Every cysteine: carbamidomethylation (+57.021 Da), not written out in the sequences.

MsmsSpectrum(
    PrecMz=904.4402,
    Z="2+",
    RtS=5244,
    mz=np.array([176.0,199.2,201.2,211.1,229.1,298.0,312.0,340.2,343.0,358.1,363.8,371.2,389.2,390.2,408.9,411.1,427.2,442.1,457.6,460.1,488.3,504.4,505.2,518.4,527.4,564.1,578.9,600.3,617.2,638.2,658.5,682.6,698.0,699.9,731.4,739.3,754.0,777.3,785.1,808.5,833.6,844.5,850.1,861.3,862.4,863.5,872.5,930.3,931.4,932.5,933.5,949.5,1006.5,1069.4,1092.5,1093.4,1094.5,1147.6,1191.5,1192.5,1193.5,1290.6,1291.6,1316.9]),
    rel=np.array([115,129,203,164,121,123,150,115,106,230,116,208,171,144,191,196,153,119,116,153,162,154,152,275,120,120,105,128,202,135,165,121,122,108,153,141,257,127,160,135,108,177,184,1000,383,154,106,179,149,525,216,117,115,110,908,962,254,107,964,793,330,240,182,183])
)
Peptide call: EVECVVCAPFISLER
Certainty: almost certain
Formula: C78H126N20O25S2 | Calculated mass: 1806.8644 Da | Intensity explained: 44% | Bond coverage: 8 of 14 | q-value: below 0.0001 | From protein: Triosephosphate isomerase (tpiA, D6GSK7) | Protein positions: 34-48 | Neutral mass: 1806.866 Da
Fragment matches: a2 201.2; b2-H2O 211.1; b2 229.1; b3-H2O 340.2; b3 358.1; y4 504.4; b5 or y5 617.2; y7 861.3; y7 M+1 862.4; y8 932.5; y8 M+1 933.5; y9 1092.5; y10 1191.5; y10 M+1 1192.5; y11 1290.6; y11 M+1 1291.6

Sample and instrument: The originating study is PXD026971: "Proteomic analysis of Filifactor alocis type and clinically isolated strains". Organism(s): Filifactor alocis. Recorded for this sample: material: cells; medium: fastidious anaerobe agar; time: 3 days; extract: tryptic digest (PreOmics iST). Digestion enzyme: trypsin. Data were collected with HCD fragmentation on Orbitrap Fusion. Fragment masses are of low resolution, good to about 0.5 m/z.